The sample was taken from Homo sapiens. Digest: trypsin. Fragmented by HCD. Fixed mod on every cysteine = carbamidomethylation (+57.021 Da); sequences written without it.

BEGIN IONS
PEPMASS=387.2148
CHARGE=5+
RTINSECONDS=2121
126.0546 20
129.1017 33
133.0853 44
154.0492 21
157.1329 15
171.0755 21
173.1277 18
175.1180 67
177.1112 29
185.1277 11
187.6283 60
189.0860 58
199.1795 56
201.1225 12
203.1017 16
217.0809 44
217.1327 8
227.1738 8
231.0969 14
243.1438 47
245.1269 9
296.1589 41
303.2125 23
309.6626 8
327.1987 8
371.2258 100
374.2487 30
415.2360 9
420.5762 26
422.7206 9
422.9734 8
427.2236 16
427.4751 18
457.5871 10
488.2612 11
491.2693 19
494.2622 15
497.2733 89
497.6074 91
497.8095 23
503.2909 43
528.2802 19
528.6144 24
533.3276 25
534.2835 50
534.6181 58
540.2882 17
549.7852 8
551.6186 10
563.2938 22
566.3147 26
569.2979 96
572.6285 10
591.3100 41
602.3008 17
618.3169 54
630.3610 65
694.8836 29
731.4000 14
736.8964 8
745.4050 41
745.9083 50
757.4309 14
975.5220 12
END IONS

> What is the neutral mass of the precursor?
Mass (neutral) 1931.038 Da, computed as (m/z − 1.00728) × 5.

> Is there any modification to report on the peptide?
No modification to report.

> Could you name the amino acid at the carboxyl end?
R, that is, arginine.

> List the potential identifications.
- LLSETEKRPFIDEAKR [probable]

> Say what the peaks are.
m/z 173.1277: internal LS-CO
m/z 175.1180: y1
m/z 187.6283: y3++
m/z 189.0860: internal SE-CO
m/z 199.1795: a2
m/z 201.1225: internal LS
m/z 203.1017: internal ET-CO
m/z 217.0809: internal SE
m/z 217.1327: internal PF-CO
m/z 227.1738: b2
m/z 231.0969: internal ET
m/z 243.1438: y4-H2O++
m/z 245.1269: internal PF
m/z 303.2125: y2
m/z 309.6626: y5++
m/z 374.2487: y3
m/z 420.5762: y10+++
m/z 488.2612: y8++
m/z 497.2733: y12+++
m/z 497.6074: y12+++ 13C
m/z 503.2909: y4
m/z 540.2882: y13+++
m/z 566.3147: y9++
m/z 569.2979: y14+++
m/z 618.3169: y5
m/z 630.3610: y10++
m/z 694.8836: y11++
m/z 731.4000: y6
m/z 736.8964: y12-NH3++
m/z 745.4050: y12++
m/z 745.9083: y12++ 13C
m/z 975.5220: y8

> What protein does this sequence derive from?
Transcription factor SOX-2 (SOX2, P48431), residues 81 to 96.